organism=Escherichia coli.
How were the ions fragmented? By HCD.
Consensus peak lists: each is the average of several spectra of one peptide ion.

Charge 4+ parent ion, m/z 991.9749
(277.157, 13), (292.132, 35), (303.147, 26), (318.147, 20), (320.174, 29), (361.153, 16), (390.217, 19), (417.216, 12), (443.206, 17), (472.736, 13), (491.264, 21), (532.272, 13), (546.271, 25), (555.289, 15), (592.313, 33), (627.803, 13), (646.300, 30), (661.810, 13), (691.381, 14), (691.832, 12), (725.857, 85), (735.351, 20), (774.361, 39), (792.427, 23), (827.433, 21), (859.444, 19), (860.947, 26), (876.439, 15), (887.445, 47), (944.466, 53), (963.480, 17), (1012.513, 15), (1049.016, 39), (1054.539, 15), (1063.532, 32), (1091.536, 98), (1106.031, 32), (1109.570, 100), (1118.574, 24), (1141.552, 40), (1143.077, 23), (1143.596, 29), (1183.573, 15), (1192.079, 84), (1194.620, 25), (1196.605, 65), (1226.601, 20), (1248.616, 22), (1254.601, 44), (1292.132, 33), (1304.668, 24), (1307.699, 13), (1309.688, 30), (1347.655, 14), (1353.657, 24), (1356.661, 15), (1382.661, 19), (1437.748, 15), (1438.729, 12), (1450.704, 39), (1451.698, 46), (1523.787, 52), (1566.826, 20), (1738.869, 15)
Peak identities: y3 = 390.22, y4 = 491.26, y5 = 592.31, y6 = 691.38, y7 = 792.43, y9 = 1012.51, y10 = 1109.57, y10 2+ = 555.29, y11 = 1196.61, y12 = 1309.69, y14 = 1566.83, y16 = 1738.87, y20 2+ = 1106.03, y21 2+ = 1141.55, y22 2+ = 1192.08, y23 2+ = 1248.62, y24 2+ = 1292.13, y32 3+ = 1183.57, b2 = 320.17, b5 = 646.30, b6 = 774.36, b7 = 887.45, b8 = 944.47, b8 2+ = 472.74, b9 = 1091.54, b9 2+ = 546.27, b10 = 1254.60, b10 2+ = 627.80, b11 = 1382.66, b11 2+ = 691.83, b12 2+ = 735.35, y25-NH3 2+ = 1347.66, b2-NH3 = 303.15, a7 = 859.44, a9 = 1063.53, a10 = 1226.60, YQ internal = 292.13, PGY internal = 318.15
Candidate sequences:
#1 YRPNDQIGFYQSITADGNWGDEKLSPGYTVTTGWK [0.99]
Molecular formula: C179H258N46O57
Calculated monoisotopic mass: 3963.8704 Da
Intensity explained: 65%
Backbone bonds with an ion: 24 of 34